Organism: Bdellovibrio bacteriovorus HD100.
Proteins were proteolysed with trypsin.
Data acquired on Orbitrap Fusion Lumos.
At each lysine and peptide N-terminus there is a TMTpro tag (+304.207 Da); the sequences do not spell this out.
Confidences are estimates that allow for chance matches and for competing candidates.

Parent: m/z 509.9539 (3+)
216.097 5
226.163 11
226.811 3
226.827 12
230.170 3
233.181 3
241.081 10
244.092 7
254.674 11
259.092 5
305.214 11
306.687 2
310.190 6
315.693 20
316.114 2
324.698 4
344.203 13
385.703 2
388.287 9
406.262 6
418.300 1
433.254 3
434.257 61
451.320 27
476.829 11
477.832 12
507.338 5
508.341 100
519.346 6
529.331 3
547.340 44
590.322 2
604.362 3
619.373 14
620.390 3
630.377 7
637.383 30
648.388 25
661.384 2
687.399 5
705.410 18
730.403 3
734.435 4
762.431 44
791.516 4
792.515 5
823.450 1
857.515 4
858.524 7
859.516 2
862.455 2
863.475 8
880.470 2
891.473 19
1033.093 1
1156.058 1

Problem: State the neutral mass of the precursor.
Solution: Applying (m/z − 1.00728) × 3 yields 1526.840 Da.

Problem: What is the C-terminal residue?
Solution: K = lysine.

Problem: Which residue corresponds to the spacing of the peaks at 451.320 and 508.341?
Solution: Peak-to-peak difference 57.021; matches glycine (G), residue mass 57.021.

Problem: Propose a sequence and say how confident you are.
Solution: EITGGEEGK
Probability: 0.99
Alternatives: nothing close

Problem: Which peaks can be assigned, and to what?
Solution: 216.097 [int(TGG)], 226.163 [y1(2+)], 241.081 [int(EE-H2O)], 244.092 [int(GGE)], 254.674 [y2(2+)], 259.092 [int(EE)], 305.214 [intact tag], 310.190 [y3-H2O(2+)], 316.114 [int(GEE)], 406.262 [a1], 434.257 [b1], 451.320 [y1], 508.341 [y2], 519.346 [a2], 529.331 [b2-H2O], 547.340 [b2], 619.373 [y3-H2O], 620.390 [a3], 630.377 [b3-H2O], 637.383 [y3], 648.388 [b3], 687.399 [b4-H2O], 705.410 [b4], 734.435 [a5], 762.431 [b5], 823.450 [y5], 862.455 [y6-H2O], 863.475 [a6], 880.470 [y6], 891.473 [b6]

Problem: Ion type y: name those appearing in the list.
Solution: y1, y2, y3, y5 and y6.